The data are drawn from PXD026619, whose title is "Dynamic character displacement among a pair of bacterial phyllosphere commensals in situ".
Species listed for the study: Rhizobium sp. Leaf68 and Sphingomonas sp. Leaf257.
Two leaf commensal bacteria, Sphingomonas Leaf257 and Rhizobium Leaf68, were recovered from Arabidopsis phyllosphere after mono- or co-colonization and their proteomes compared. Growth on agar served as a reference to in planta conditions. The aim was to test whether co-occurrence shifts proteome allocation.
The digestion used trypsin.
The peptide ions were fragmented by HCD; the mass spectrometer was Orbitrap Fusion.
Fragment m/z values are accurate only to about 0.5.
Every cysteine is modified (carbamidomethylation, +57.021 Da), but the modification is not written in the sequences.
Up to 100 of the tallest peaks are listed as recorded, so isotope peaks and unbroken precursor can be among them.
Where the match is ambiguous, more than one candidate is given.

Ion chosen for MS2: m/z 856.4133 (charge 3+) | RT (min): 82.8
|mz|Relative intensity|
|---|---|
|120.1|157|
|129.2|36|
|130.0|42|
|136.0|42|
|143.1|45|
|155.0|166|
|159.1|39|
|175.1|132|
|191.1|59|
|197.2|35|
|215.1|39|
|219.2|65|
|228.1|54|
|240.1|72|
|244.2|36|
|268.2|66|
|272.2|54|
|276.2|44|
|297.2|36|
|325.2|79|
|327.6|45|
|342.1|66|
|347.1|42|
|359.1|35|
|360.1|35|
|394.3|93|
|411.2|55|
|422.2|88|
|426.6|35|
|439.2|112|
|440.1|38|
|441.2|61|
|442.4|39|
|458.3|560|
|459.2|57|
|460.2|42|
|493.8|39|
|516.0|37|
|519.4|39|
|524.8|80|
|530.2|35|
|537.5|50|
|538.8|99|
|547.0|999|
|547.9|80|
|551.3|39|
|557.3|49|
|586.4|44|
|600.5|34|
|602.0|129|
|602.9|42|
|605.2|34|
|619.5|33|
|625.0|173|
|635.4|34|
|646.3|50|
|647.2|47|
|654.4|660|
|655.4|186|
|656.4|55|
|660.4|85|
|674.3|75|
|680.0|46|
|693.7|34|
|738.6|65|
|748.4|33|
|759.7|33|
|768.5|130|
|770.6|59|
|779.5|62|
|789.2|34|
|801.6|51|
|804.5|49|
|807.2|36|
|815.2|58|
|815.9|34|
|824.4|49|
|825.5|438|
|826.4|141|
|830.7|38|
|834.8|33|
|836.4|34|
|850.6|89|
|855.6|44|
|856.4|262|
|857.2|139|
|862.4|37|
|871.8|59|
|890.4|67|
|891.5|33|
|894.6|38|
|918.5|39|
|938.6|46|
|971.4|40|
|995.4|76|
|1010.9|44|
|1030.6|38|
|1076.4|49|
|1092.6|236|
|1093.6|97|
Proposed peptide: FAGAYHGWWGDVQPGIGNPVPADR [confident]
Formula: C119H163N33O32; Calculated monoisotopic mass: 2566.2142 Da; Matched intensity: 57%; Bonds covered: 14 of 23; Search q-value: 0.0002; Measured neutral mass: 2566.218 Da
Ion assignments:
ion	m/z
y11++	547.0
y6+	654.4
y4+	458.3
y8+	825.5
y11+	1092.6
y6+ isotope	655.4
b11++	625.0
immonium F	120.1
y8+ isotope	826.4
y1+	175.1
y7+	768.5
y12-H2O++	602.0
b9++	538.8
y11+ isotope	1093.6
parent-H2O+++	850.6
y13++	660.4
b12++	674.3
b8+	890.4
b2+	219.2
y4-NH3+	441.2
a2+	191.1
y4+ isotope	459.2
y2-H2O+	272.2
y5+	557.3
b9+	1076.4
y9+	938.6
b3+	276.2
immonium Y	136.0
immonium W	159.1